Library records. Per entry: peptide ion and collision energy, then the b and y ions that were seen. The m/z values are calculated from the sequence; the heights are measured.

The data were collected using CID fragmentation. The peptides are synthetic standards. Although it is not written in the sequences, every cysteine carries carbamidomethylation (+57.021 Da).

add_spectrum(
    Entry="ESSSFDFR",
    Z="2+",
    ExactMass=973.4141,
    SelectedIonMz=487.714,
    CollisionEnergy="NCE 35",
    mz_array=[175.119, 217.082, 304.114, 322.187, 336.161, 379.677, 391.146, 423.193, 437.214, 538.214, 584.283, 653.241, 671.315, 758.347, 800.310, 845.379],
    intensity_array=[11, 2, 1, 42, 2, 12, 1, 1, 100, 1, 49, 7, 14, 10, 2, 1],
    label=["y1", "b2", "b3", "y2", "y5^2+", "y6^2+", "b4", "y7^2+", "y3", "b5", "y4", "b6", "y5", "y6", "b7", "y7"]
)

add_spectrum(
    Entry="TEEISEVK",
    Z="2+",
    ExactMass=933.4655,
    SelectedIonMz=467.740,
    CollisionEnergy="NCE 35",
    mz_array=[147.113, 231.098, 246.181, 288.174, 360.140, 375.224, 417.216, 462.256, 473.224, 560.256, 575.340, 689.299, 704.383, 788.367, 833.425],
    intensity_array=[2, 41, 8, 1, 17, 3, 1, 10, 1, 1, 23, 2, 100, 2, 3],
    label=["y1", "b2", "y2", "y5^2+", "b3", "y3", "y7^2+", "y4", "b4", "b5", "y5", "b6", "y6", "b7", "y7"]
)

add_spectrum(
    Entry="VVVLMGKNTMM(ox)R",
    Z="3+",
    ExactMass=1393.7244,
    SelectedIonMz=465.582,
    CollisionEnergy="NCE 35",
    mz_array=[175.119, 199.144, 227.101, 277.625, 298.213, 322.154, 334.646, 364.230, 398.694, 411.297, 421.252, 427.205, 453.195, 492.725, 537.296, 542.337, 549.267, 554.242, 598.801, 599.359, 610.814, 648.335, 668.285, 727.453, 841.496, 853.402, 942.544],
    intensity_array=[2, 17, 2, 1, 6, 2, 1, 1, 1, 5, 2, 11, 7, 13, 1, 5, 18, 1, 100, 100, 1, 4, 4, 2, 1, 1, 1],
    label=["y1", "b2", "y3^2+", "y4^2+", "b3", "y2", "y5^2+", "b7^2+", "y6^2+", "b4", "b8^2+", "y7^2+", "y3", "y8^2+", "b10^2+", "b5", "y9^2+", "y4", "y10^2+", "b6", "b11^2+", "y11^2+", "y5", "b7", "b8", "y7", "b9"]
)

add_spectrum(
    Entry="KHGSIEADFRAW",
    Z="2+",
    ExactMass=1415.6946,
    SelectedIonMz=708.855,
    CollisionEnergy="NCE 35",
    mz_array=[205.097, 266.161, 276.134, 323.183, 362.193, 383.188, 410.215, 432.235, 493.241, 504.251, 523.299, 547.767, 571.291, 576.278, 579.304, 606.810, 644.807, 652.341, 694.331, 723.378, 765.368, 838.405, 894.410, 985.474, 1007.495, 1094.526, 1141.575, 1151.548, 1212.612, 1288.607],
    intensity_array=[1, 2, 1, 1, 1, 1, 1, 1, 1, 2, 1, 1, 3, 1, 40, 4, 100, 3, 3, 1, 4, 23, 6, 1, 4, 5, 1, 20, 2, 2],
    label=["y1", "b2", "y2", "b3", "b7^2+", "y6^2+", "b4", "y3", "b9^2+", "y8^2+", "b5", "y9^2+", "b10^2+", "y10^2+", "y4", "b11^2+", "y11^2+", "b6", "y5", "b7", "y6", "b8", "y7", "b9", "y8", "y9", "b10", "y10", "b11", "y11"]
)

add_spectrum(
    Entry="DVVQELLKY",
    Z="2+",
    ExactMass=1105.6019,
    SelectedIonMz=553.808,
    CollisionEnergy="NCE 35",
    mz_array=[182.081, 215.103, 310.176, 314.171, 333.197, 397.226, 423.260, 442.230, 446.761, 463.271, 496.295, 536.344, 571.272, 665.387, 684.356, 793.445, 797.440, 892.514, 925.535],
    intensity_array=[41, 8, 26, 5, 1, 1, 7, 3, 8, 73, 1, 5, 5, 4, 17, 10, 100, 12, 95],
    label=["y1", "b2", "y2", "b3", "y5^2+", "y6^2+", "y3", "b4", "y7^2+", "b8^2+", "y8^2+", "y4", "b5", "y5", "b6", "y6", "b7", "y7", "b8"]
)

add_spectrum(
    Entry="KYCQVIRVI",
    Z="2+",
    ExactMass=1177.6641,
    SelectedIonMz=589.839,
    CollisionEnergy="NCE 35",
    mz_array=[231.170, 250.681, 292.166, 300.216, 340.165, 364.245, 387.271, 396.707, 444.260, 452.196, 474.758, 500.355, 524.292, 525.792, 580.255, 599.424, 679.323, 727.482, 792.407, 887.513, 948.508, 1047.577, 1050.576],
    intensity_array=[2, 1, 10, 1, 1, 1, 42, 2, 7, 12, 74, 45, 56, 11, 4, 28, 12, 39, 17, 100, 4, 1, 91],
    label=["y2", "y4^2+", "b2", "y5^2+", "b5^2+", "y6^2+", "y3", "b6^2+", "y7^2+", "b3", "b7^2+", "y4", "b8^2+", "y8^2+", "b4", "y5", "b5", "y6", "b6", "y7", "b7", "b8", "y8"]
)

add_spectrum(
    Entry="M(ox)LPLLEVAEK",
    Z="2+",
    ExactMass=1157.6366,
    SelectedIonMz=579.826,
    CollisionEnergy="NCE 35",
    mz_array=[261.127, 276.155, 347.193, 358.180, 401.239, 446.261, 449.766, 471.264, 506.308, 575.304, 584.348, 688.388, 713.390, 801.472, 812.459, 883.496, 898.524, 1011.608, 1012.538],
    intensity_array=[21, 1, 2, 1, 1, 2, 11, 2, 1, 1, 1, 3, 1, 1, 1, 1, 100, 1, 2],
    label=["b2", "y2", "y3", "b3", "y7^2+", "y4", "y8^2+", "b4", "y9^2+", "y5", "b5", "y6", "b6", "y7", "b7", "b8", "y8", "y9", "b9"]
)

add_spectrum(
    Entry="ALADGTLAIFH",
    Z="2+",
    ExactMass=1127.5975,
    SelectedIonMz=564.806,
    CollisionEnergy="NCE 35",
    mz_array=[185.128, 256.166, 300.679, 303.145, 351.203, 371.193, 379.713, 416.229, 428.214, 437.227, 472.745, 487.266, 529.262, 529.287, 600.350, 642.346, 701.398, 713.383, 758.420, 826.467, 873.446, 944.484, 973.535, 1057.568],
    intensity_array=[28, 15, 2, 20, 1, 17, 1, 23, 5, 2, 24, 51, 23, 23, 35, 21, 16, 13, 36, 11, 54, 100, 30, 1],
    label=["b2", "b3", "y5^2+", "y2", "y6^2+", "b4", "y7^2+", "y3", "b5", "y8^2+", "y9^2+", "y4", "b6", "y10^2+", "y5", "b7", "y6", "b8", "y7", "b9", "y8", "y9", "b10", "y10"]
)

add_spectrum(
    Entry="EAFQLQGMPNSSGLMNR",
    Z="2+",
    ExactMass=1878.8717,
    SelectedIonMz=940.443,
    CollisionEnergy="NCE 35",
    mz_array=[289.162, 348.155, 420.202, 476.214, 488.237, 533.286, 589.298, 590.308, 646.298, 677.340, 702.840, 717.357, 764.372, 766.869, 774.378, 840.403, 878.415, 905.419, 975.468, 1002.471, 1106.508, 1116.514, 1163.530, 1203.546, 1290.578, 1291.588, 1347.600, 1404.672, 1460.684, 1532.731, 1591.724, 1679.799, 1705.767],
    intensity_array=[1, 1, 3, 2, 1, 1, 4, 9, 1, 4, 1, 8, 5, 4, 3, 7, 1, 38, 100, 1, 8, 2, 35, 2, 2, 16, 1, 6, 3, 1, 2, 1, 2],
    label=["y2", "b3", "y3", "b4", "y9^2+", "y4", "b5", "y5", "y12^2+", "y6", "y13^2+", "b6", "y7", "y14^2+", "b7", "y15^2+", "y8", "b8", "y9", "b9", "y10", "b10", "y11", "b11", "b12", "y12", "b13", "y13", "b14", "y14", "b15", "y15", "b16"]
)

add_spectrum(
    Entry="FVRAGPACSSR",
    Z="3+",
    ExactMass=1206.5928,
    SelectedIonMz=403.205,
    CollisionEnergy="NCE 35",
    mz_array=[175.095, 175.119, 202.126, 237.645, 247.144, 255.110, 262.151, 266.156, 314.682, 339.155, 349.183, 350.200, 367.666, 403.185, 403.245, 430.216, 473.732, 474.282, 481.235, 509.214, 517.248, 530.769, 531.304, 580.251, 628.357, 677.304, 699.394, 734.325, 805.362, 859.424],
    intensity_array=[5, 5, 1, 2, 13, 31, 11, 3, 18, 32, 75, 52, 33, 1, 1, 46, 6, 5, 100, 88, 1, 24, 34, 16, 1, 3, 24, 1, 1, 1],
    label=["y3^2+", "y1", "b3^2+", "b4^2+", "b2", "y4^2+", "y2", "b5^2+", "b6^2+", "y6^2+", "y3", "b7^2+", "y7^2+", "y8^2+", "b3", "b8^2+", "b9^2+", "b4", "y9^2+", "y4", "b10^2+", "y10^2+", "b5", "y5", "b6", "y6", "b7", "y7", "y8", "b8"]
)

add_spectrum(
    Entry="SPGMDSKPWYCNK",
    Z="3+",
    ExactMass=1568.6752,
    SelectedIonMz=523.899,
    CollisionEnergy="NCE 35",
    mz_array=[147.113, 185.092, 211.097, 242.114, 261.156, 352.158, 373.154, 385.668, 421.186, 434.195, 488.181, 493.724, 498.242, 541.758, 575.213, 575.255, 584.250, 599.271, 655.271, 664.792, 693.302, 703.308, 712.292, 741.829, 770.329, 800.361, 867.382, 986.440, 995.477, 1082.509, 1149.503, 1197.536, 1309.534],
    intensity_array=[1, 5, 1, 4, 1, 1, 3, 1, 2, 14, 9, 2, 5, 14, 1, 1, 3, 33, 1, 11, 100, 4, 1, 5, 2, 1, 13, 1, 1, 1, 1, 1, 1],
    label=["y1", "b2", "y3^2+", "b3", "y2", "b7^2+", "b4", "y5^2+", "y3", "y6^2+", "b5", "b9^2+", "y7^2+", "y8^2+", "b6", "b10^2+", "y4", "y9^2+", "b11^2+", "y10^2+", "y11^2+", "b7", "b12^2+", "y12^2+", "y5", "b8", "y6", "b9", "y7", "y8", "b10", "y9", "b11"]
)

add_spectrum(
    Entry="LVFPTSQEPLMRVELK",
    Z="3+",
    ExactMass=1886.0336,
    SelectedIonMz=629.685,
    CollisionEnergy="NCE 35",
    mz_array=[195.123, 213.160, 260.197, 322.708, 360.228, 388.228, 389.239, 444.770, 457.281, 488.308, 493.297, 557.818, 558.329, 621.847, 644.409, 645.361, 665.363, 700.374, 715.887, 749.908, 773.419, 775.449, 814.429, 837.948, 870.971, 887.482, 888.534, 902.462, 985.586, 999.515, 1112.599, 1399.740],
    intensity_array=[1, 7, 1, 1, 5, 1, 1, 1, 1, 1, 1, 1, 1, 1, 1, 1, 9, 1, 2, 1, 1, 1, 2, 100, 1, 2, 1, 1, 1, 1, 1, 1],
    label=["y3^2+", "b2", "y2", "y5^2+", "b3", "y6^2+", "y3", "y7^2+", "b4", "y4", "y8^2+", "y9^2+", "b5", "y10^2+", "y5", "b6", "y11^2+", "b12^2+", "y12^2+", "b13^2+", "b7", "y6", "b14^2+", "y14^2+", "b15^2+", "y15^2+", "y7", "b8", "y8", "b9", "b10", "b12"]
)